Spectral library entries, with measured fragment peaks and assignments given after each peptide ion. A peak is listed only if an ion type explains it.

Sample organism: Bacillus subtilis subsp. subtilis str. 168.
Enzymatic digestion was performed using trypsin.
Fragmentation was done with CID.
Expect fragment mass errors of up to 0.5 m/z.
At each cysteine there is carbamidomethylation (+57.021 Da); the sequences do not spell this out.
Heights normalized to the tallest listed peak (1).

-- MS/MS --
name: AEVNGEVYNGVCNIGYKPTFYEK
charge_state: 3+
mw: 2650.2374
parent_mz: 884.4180
583.27   0.056 b6-NH3; 760.63   0.134 y12++ or b14++; 784.52   0.079 y6; 817.97   0.110 y21+++; 838.46   0.187 y14++; 862.23   0.192 b8;
895.77   0.127 y15++; 977.21   1.000 y16++; 1026.54   0.320 y17++; 1091.22   0.192 y18++; 1119.72   0.437 y19++; 1176.86   0.450 y20++;
1226.38   0.192 y21++; 1281.80   0.140 y22-H2O++
Confidence: 99%

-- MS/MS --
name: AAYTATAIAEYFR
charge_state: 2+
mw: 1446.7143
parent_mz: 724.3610
322.23   0.070 y2; 407.31   0.068 b4; 460.34   0.095 b5-H2O; 485.28   0.204 y3; 561.35   0.079 b6-H2O; 579.42   0.091 b6;
597.34   0.086 y4-NH3; 614.39   0.478 y4; 632.38   0.176 b7-H2O; 653.35   0.141 y11++; 667.26   0.069 y5-H2O; 685.38   0.552 y5;
715.23   1.000 parent-H2O++; 763.48   0.187 b8; 798.47   0.564 y6; 816.47   0.186 b9-H2O; 834.49   0.192 b9; 869.60   0.208 y7;
963.50   0.259 b10; 970.60   0.379 y8; 1041.60   0.172 y9; 1273.64   0.090 b12
Confidence: 99%

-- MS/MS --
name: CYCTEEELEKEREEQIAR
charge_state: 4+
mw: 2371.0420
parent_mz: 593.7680
296.10   0.147 a2; 324.03   0.051 b2; 484.22   0.047 b3; 487.34   0.039 y4; 585.34   0.143 b4; 630.62   0.414 y15+++;
644.48   0.144 y10++; 678.02   0.256 y16-H2O+++ or y16-NH3+++; 683.94   1.000 y16+++; 701.22   0.107 y11++; 830.13   0.098 y13++
Confidence: 99%